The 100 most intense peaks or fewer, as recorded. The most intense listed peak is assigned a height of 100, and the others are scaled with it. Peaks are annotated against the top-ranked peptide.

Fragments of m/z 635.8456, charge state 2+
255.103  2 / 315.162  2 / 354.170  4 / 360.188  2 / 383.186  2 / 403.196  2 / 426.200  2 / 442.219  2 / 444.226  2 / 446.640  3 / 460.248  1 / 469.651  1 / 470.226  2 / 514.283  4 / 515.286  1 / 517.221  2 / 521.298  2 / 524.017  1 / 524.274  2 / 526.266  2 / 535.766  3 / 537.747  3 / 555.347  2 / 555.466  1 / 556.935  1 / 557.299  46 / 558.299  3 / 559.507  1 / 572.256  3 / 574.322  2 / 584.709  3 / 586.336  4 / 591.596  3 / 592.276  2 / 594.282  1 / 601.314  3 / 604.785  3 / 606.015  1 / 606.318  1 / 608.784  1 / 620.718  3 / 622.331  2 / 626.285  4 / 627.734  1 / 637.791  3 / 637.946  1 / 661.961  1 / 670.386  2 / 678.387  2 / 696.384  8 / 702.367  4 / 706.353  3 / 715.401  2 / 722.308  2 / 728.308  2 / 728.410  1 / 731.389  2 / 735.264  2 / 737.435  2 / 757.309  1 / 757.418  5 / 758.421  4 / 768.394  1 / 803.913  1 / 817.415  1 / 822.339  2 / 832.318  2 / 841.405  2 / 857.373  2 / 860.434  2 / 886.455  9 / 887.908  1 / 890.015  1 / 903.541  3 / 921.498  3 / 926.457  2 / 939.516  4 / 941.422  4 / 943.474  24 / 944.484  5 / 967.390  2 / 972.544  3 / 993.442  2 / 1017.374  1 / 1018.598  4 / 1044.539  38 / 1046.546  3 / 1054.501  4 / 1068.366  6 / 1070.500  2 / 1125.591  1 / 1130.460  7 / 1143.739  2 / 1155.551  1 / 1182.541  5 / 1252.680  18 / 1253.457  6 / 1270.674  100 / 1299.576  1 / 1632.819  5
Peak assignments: y4 (460.248), y5 (557.299), y6 (670.386), y7 (757.418), y8 (886.455), y9 (943.474), y10 (1044.539), b5 (514.283), b6 (601.314), b9 (939.516), y3-NH3 (315.162), y9-NH3 (926.457), b7-H2O (696.384), b9-H2O (921.498), b5 M+1 (515.286), y5 M+1 (558.299), y7 M+1 (758.421), y9 M+1 (944.484)
Suggested sequence: ILTGESIPQQGK (99%)
Mods: none; Formula: C55H95N15O19; Error: -12.8 ppm; Cleavages seen: 8 of 11; Protein match: ABC transporter domain-containing protein (PDIGIT_LOCUS12746, A0A9W4UP63); Protein's organism: Periconia digitata; Measured neutral mass: 1269.677 Da; Order not fixed by the main ion series: Q10-K12

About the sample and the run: The sample derives from Periconia digitata. The sample: strain: Y3 (CNCM I-4278); material: mycelium. Proteins were cut into peptides with trypsin. Instrument for these spectra: timsTOF Pro.